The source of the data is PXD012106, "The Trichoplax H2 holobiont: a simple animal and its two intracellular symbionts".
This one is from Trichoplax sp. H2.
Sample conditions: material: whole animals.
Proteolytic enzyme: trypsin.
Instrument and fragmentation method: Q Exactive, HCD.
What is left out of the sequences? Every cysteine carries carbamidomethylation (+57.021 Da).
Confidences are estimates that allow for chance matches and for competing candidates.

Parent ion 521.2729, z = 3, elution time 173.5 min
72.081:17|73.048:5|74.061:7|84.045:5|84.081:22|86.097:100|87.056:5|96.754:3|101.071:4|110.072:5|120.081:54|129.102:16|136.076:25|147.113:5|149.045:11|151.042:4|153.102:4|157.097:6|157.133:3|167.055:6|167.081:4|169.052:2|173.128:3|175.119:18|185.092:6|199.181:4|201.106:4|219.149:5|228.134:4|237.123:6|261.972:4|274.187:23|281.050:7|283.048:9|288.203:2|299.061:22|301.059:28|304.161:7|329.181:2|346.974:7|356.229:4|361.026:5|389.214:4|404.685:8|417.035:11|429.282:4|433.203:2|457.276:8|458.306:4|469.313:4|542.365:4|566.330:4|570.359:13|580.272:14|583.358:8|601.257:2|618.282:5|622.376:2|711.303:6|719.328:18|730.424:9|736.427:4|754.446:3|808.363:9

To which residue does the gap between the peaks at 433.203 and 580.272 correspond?
Gap 147.069: phenylalanine (F), residue mass 147.068.

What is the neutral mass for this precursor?
1560.797 Da = 3 × (m/z − 1.00728).

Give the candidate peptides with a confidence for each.
KGTGIIPSPMFEER
Posterior probability: 99%

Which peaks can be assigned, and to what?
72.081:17 none|73.048:5 none|74.061:7 Imm-T|84.045:5 Imm-E-H2O|84.081:22 Imm-K-NH3|86.097:100 Imm-L/I|87.056:5 none|96.754:3 none|101.071:4 none|110.072:5 none|120.081:54 Imm-F|129.102:16 none|136.076:25 none|147.113:5 none|149.045:11 none|151.042:4 none|153.102:4 none|157.097:6 none|157.133:3 none|167.055:6 none|167.081:4 none|169.052:2 none|173.128:3 none|175.119:18 y1|185.092:6 none|199.181:4 none|201.106:4 none|219.149:5 none|228.134:4 none|237.123:6 none|261.972:4 none|274.187:23 none|281.050:7 none|283.048:9 none|288.203:2 none|299.061:22 none|301.059:28 none|304.161:7 y2|329.181:2 internal GTGI|346.974:7 none|356.229:4 none|361.026:5 none|389.214:4 none|404.685:8 y6++|417.035:11 none|429.282:4 a5|433.203:2 y3|457.276:8 b5|458.306:4 none|469.313:4 none|542.365:4 a6|566.330:4 none|570.359:13 b6|580.272:14 y4|583.358:8 none|601.257:2 none|618.282:5 none|622.376:2 none|711.303:6 none|719.328:18 none|730.424:9 none|736.427:4 b8-H2O|754.446:3 b8|808.363:9 y6
Further peaks fit a co-eluting peptide: KGVAINFLTNDDVR (3+), giving y2 274.187, b4 356.229, y3 389.214, b5 469.313, b6 583.358, y5 618.282, y6 719.328, b7 730.424